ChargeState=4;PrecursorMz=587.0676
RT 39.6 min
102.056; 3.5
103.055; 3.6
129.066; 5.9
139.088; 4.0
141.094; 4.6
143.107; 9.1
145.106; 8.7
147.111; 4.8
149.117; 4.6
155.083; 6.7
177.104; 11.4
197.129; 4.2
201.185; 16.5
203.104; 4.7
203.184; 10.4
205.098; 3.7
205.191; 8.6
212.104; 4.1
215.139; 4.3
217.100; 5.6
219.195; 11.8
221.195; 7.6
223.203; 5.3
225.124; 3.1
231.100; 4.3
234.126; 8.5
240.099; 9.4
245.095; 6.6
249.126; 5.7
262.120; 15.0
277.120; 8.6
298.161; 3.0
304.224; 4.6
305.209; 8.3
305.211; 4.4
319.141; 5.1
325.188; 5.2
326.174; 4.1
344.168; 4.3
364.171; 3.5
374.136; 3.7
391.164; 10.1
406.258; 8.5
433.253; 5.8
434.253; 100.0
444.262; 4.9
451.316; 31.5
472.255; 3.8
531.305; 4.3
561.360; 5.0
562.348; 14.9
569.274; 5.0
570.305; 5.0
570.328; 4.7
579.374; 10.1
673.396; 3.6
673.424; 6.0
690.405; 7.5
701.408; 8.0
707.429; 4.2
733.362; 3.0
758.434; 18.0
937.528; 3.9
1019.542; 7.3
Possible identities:
- (itraq8)-EPGLGFNFELTEQQK(itraq8) | secure, 99%
PTMs: an iTRAQ 8-plex tag on the N-terminus and an iTRAQ 8-plex tag on K15
Error: -4.7 ppm
Protein match: Medium-chain specific acyl-CoA dehydrogenase, mitochondrial (ALDH1A3, A0ABI7Y1A1)
Residues: 92-106
Precursor neutral mass: 2344.241 Da
Order not fixed by the main ion series: G3-L4, F6-N7, F8-L10, T11-E12
Peaks accounted for: 102.056 = E immonium, 197.129 = int LT-H2O, 205.098 = int GF, 215.139 = int LT, 305.211 = tag ion, 406.258 = a1+, 434.253 = b1+, 451.316 = y1+, 472.255 = int PGLGF, 531.305 = b2+, 561.360 = y2-H2O+, 562.348 = y2-NH3+, 579.374 = y2+, 690.405 = y3-NH3+, 701.408 = b4+, 707.429 = y3+, 758.434 = b5+, 937.528 = y5+, 1019.542 = b7+

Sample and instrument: The sample derives from Felis catus. Cleaved with trypsin. The measurements were made on TripleTOF 5600.